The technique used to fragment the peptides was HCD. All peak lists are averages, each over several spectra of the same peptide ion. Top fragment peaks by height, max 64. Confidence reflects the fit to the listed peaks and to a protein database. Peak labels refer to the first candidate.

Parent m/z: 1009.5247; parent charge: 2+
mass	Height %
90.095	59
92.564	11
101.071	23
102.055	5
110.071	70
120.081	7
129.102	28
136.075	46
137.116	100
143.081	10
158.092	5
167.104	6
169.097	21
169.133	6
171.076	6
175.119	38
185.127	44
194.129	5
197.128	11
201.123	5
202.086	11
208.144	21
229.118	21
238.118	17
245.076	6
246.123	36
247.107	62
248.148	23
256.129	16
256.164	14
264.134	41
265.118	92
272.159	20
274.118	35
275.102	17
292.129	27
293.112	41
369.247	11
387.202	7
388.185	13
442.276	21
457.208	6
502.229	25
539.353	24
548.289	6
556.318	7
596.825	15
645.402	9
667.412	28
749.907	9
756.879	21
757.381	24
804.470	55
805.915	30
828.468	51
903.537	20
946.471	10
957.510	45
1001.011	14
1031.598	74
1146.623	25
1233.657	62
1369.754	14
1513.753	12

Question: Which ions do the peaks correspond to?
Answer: {"a1": 101.071, "imm(E)": 102.055, "imm(H)": 110.071, "imm(Y)": 136.075, "y1": 185.127, "LD-CO internal": 201.123, "LD internal": 229.118, "DE internal": 245.076, "y2": 256.164, "a2": 264.134, "b2-H2O": 274.118, "b2-NH3": 275.102, "b2": 292.129, "y3": 369.247, "b3-H2O": 387.202, "b3-NH3": 388.185, "b4-H2O": 502.229, "y5": 539.353, "y6": 667.412, "y14 2+": 749.907, "y7": 804.470, "y8": 903.537, "prec-NH3 2+": 1001.011, "y10": 1031.598, "y11": 1146.623, "y12": 1233.657, "y13": 1369.754}

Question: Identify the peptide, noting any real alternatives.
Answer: QYLDEK[Label:13C(6)15N(2)]SDGAVHQGIIAR[Label:13C(6)15N(4)]
Chance of being right: 99%
Alternatives: none close